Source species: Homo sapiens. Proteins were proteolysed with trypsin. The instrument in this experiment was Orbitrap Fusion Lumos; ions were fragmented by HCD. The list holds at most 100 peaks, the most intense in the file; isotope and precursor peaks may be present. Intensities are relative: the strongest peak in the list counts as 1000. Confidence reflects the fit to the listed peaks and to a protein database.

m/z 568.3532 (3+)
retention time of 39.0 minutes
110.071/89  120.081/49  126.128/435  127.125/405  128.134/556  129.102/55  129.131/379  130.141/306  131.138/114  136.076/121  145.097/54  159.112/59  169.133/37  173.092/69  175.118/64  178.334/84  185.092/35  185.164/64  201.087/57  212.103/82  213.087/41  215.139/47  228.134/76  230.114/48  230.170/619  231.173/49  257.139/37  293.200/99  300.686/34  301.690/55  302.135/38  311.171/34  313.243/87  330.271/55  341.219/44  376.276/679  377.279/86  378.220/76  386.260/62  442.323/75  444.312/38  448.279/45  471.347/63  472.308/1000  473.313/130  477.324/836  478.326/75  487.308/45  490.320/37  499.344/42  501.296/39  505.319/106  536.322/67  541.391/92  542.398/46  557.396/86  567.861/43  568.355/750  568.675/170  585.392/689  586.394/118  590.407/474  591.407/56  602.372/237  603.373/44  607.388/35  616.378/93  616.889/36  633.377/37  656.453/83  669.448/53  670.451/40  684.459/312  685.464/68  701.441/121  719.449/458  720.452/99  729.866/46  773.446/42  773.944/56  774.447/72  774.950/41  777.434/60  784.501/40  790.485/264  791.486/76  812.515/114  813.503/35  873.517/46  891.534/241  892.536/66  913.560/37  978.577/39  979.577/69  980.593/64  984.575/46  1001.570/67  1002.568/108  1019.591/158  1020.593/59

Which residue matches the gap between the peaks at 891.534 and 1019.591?
Delta = 128.057; match: glutamine (Q) (residue mass 128.059).

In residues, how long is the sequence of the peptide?
Residue count: 11.

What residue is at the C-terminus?
K (lysine).

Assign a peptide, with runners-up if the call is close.
NK(tmt)LVQTAELTK(tmt) (confidence 99%)

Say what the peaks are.
y1 = 376.276, y2 = 477.324, y3 = 590.407, y4 = 719.449, y5 = 790.485, y6 = 891.534, y7 = 1019.591, y9²⁺ = 616.378, b2 = 472.308, b3 = 585.392, b3²⁺ = 293.200, b4 = 684.459, b5 = 812.515, b6 = 913.560, y4-H2O = 701.441, y6-H2O = 873.517, y7-NH3 = 1002.568, y7-H2O²⁺ = 501.296, b6-H2O²⁺ = 448.279, a2 = 444.312, a3 = 557.396, prec³⁺ = 568.355, int TA-CO = 145.097, int TA = 173.092, int AE = 201.087, int QT-H2O = 212.103, int LT = 215.139, int VQ = 228.134, int QT = 230.114, int TAE = 302.135, int LVQ = 341.219, int K(tmt)L = 471.347, intact tag = 230.170, reporter ion = 126.128, reporter ion = 127.125, reporter ion = 128.134, reporter ion = 129.131, reporter ion = 130.141, reporter ion = 131.138, intact tag iso1 = 231.173, y1 iso1 = 377.279, b2 iso1 = 473.313, y2 iso1 = 478.326, b3 iso1 = 586.394, y3 iso1 = 591.407, b4 iso1 = 685.464, y4 iso1 = 720.452, y5 iso1 = 791.486, y6 iso1 = 892.536, y7 iso1 = 1020.593